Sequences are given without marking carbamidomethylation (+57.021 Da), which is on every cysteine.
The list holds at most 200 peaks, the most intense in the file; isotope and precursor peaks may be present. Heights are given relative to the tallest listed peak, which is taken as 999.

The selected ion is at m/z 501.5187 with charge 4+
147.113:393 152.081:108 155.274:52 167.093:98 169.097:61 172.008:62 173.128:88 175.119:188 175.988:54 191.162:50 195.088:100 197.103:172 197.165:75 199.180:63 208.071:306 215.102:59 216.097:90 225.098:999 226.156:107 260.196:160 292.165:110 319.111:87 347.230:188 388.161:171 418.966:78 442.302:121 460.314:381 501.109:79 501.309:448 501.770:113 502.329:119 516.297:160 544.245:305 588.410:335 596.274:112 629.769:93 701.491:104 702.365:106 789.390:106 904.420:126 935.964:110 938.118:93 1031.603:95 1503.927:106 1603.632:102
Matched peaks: 147.113 (y1) | 260.196 (y2) | 347.230 (y3) | 460.314 (y4) | 588.410 (y5) | 701.491 (y6) | 1031.603 (y9) | 225.098 (b2) | 388.161 (b3) | 544.245 (b10^2) | 442.302 (y4-H2O) | 197.103 (a2) | 216.097 (int. SQ) | 292.165 (int. YK)
Peptide: SHYKVGDNADSQIKLSLK (prob. 99%)
Mods: none
Elemental formula: C87H143N25O29
Precursor mass error: -1.3 ppm
Explained intensity: 51%
Order not fixed by the main ion series: S1-H2, K4-A9, S11-Q12

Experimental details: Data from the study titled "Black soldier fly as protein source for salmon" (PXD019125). Taxonomy: Salmo salar. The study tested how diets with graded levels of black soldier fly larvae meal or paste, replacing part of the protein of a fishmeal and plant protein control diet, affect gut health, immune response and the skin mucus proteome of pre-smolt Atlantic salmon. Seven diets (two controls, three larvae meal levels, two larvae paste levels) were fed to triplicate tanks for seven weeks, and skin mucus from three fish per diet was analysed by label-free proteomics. Conditions of this sample: material: skin mucus; time: 7 weeks of feeding. The peptides come from proteins digested with trypsin. Acquisition details: instrument Q Exactive, fragmentation HCD.